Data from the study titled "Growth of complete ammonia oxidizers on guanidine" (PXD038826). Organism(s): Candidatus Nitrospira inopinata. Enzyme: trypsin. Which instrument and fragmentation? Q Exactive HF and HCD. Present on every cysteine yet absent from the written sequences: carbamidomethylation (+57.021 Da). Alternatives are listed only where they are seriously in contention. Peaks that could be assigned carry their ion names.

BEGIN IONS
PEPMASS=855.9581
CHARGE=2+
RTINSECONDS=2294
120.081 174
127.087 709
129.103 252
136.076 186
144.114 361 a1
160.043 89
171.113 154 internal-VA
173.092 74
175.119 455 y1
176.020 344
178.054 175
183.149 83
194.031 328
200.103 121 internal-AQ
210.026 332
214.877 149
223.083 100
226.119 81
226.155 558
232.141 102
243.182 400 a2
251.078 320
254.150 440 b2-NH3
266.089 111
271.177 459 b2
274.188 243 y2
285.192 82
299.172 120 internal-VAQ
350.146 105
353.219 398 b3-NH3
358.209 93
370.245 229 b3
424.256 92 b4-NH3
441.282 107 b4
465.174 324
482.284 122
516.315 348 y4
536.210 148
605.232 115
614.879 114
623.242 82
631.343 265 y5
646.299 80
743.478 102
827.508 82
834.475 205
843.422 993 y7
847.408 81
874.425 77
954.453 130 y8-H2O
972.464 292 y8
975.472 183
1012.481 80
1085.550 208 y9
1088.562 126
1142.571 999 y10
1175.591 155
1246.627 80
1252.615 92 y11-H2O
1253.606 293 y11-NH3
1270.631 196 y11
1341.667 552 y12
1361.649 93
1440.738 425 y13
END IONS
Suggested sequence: K[Carbamyl]VVAQGLEPDDIEVR
Confidence in the match: fairly confident, 85%
Other possibilities: none of these (doubtful, 15%)
Modifications: carbamylation on K1
Molecular formula: C73H123N21O26
Calculated monoisotopic mass: 1709.8948 Da
Mass error: +4.0 ppm
Intensity explained: 56%
Bond coverage: 11 of 14
Source protein: CBS domain-containing protein (NITINOP_0482, A0A0S4KUY0)
Residues: 62-76
Protein's organism: Candidatus Nitrospira
Neutral mass: 1709.902 Da
Stretches of unproven order: K1-V2, P9-D10, I12-E13